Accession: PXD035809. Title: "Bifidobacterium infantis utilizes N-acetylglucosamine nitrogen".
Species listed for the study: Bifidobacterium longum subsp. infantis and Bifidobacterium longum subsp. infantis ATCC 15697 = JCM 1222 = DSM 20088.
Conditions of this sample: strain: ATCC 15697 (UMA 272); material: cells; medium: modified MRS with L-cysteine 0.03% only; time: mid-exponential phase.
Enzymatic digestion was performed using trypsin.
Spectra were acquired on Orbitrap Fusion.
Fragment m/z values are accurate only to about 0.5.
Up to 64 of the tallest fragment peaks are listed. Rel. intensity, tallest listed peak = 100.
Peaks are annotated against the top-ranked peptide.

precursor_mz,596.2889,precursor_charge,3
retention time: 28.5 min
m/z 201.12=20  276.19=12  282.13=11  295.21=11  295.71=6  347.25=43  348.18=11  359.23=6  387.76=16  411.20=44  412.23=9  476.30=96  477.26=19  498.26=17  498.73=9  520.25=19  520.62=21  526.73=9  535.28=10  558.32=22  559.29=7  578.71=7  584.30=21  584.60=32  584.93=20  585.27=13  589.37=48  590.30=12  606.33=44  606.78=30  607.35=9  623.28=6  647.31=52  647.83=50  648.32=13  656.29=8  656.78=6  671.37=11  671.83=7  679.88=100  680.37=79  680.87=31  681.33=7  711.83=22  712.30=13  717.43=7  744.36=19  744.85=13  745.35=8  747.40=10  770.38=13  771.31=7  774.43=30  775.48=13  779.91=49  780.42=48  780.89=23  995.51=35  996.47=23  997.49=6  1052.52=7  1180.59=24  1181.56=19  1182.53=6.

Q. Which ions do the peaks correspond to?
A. y2 (276.19) | y3 (347.25) | y4 (476.30) | y5 (589.37) | y5++ (295.21) | y6 (717.43) | y6++ (359.23) | y7 (774.43) | y7++ (387.76) | y11++ (606.33) | y12++ (679.88) | y13++ (744.36) | y14++ (779.91) | y14+++ (520.62) | b7 (770.38) | b12++ (656.29) | b3-H2O (282.13) | b4-H2O (411.20) | b5-H2O (558.32) | b9-H2O++ (498.26) | b10-H2O (1052.52) | b10-H2O++ (526.73) | b11-H2O (1180.59) | b12-H2O++ (647.31) | b13-H2O++ (711.83) | b14-H2O++ (747.40) | a2 (201.12) | b4-H2O isotope (412.23) | y4 isotope (477.26) | b5-H2O isotope (559.29) | y5 isotope (590.30) | b7 isotope (771.31) | y7 isotope (775.48) | b11-H2O isotope (1181.56)

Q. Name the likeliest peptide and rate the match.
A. {"EVAEFGHGWGQLEATR": 0.99}

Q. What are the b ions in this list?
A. b7 and b12.

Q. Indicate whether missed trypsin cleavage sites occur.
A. Zero missed sites.